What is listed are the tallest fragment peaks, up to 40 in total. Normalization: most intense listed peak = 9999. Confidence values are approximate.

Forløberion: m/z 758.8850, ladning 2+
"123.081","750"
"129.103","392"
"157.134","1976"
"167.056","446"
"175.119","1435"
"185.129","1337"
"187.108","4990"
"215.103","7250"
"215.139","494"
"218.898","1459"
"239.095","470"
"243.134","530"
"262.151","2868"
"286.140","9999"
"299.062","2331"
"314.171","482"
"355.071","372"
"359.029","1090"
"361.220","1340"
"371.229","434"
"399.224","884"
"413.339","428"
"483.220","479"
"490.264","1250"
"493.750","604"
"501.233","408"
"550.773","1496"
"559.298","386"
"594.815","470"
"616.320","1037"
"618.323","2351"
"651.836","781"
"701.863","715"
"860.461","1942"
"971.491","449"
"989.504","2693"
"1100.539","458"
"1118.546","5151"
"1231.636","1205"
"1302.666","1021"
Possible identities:
  DVAIEEK(gg)QEVSR - 99%
Modified residues: a diglycine remnant of ubiquitin on K7
Formula: C62H105N19O25
Calculated mass: 1515.7529 Da
Explained intensity: 85%
Backbone bonds with an ion: 10 of 11
Source protein: Sperm-associated antigen 5 (SPAG5, Q96R06)
Measured neutral mass: 1515.755 Da
Stretches of unproven order: D1-V2
Ions assigned: 175.119 is y1, 262.151 is y2, 361.220 is y3, 490.264 is y4, 618.323 is y5, 860.461 is y6, 989.504 is y7, 1118.546 is y8, 1231.636 is y9, 616.320 is y9++, 1302.666 is y10, 651.836 is y10++, 215.103 is b2, 286.140 is b3, 399.224 is b4, 971.491 is y7-H2O, 1100.539 is y8-H2O, 550.773 is y8-H2O++, 187.108 is a2, 371.229 is a4, 157.134 is internal AI-CO, 185.129 is internal AI, 215.139 is internal IE-CO, 243.134 is internal IE, 314.171 is internal AIE, 483.220 is internal EEK(gg)-H2O, 501.233 is internal EEK(gg)

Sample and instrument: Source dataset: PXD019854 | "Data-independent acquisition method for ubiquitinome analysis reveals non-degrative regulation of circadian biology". The biological material was derived from Homo sapiens. Sample conditions: strain: U2OS; material: cells; treatment: MG132 (proteasome inhibitor); dose: 10 µM; time: 4 h; medium: DMEM with 10% fetal bovine serum; extract: diGly (K-ε-GG) antibody enrichment; fraction: pool P2. The digesting enzyme was trypsin. Data were collected with HCD fragmentation on Q Exactive.